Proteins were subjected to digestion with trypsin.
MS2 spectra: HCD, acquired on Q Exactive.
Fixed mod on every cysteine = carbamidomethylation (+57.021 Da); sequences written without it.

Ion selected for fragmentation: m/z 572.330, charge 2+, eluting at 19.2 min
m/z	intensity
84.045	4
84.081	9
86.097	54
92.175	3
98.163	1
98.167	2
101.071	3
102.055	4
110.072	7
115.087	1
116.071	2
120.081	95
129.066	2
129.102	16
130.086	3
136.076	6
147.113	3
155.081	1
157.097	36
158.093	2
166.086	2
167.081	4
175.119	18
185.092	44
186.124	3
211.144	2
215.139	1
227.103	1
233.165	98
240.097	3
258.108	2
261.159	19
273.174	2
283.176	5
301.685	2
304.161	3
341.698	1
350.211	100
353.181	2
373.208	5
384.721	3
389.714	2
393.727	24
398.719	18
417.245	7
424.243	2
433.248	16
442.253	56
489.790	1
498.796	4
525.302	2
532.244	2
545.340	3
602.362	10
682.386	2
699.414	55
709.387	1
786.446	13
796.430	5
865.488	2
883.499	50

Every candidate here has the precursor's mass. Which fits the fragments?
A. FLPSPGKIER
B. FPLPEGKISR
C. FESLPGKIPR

A (FLPSPGKIER).

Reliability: very high
Peak assignments: 84.045 [immonium E-H2O]; 84.081 [immonium K-NH3]; 86.097 [immonium L/I]; 102.055 [immonium E]; 120.081 [immonium F]; 155.081 [internal PG]; 157.097 [internal PS-CO]; 158.093 [y1-NH3]; 167.081 [internal PS-H2O]; 175.119 [y1]; 185.092 [internal PS]; 186.124 [internal GK]; 211.144 [internal LP]; 233.165 [a2]; 261.159 [b2]; 283.176 [internal PGK]; 301.685 [y5 2+]; 304.161 [y2]; 341.698 [y6-NH3 2+]; 350.211 [y6 2+]; 384.721 [y7-H2O 2+]; 393.727 [y7 2+]; 417.245 [y3]; 433.248 [y8-H2O 2+]; 442.253 [y8 2+]; 489.790 [y9-H2O 2+]; 498.796 [y9 2+]; 525.302 [internal PGKIE]; 545.340 [y4]; 602.362 [y5]; 682.386 [y6-NH3]; 699.414 [y6]; 786.446 [y7]; 865.488 [y8-H2O]; 883.499 [y8]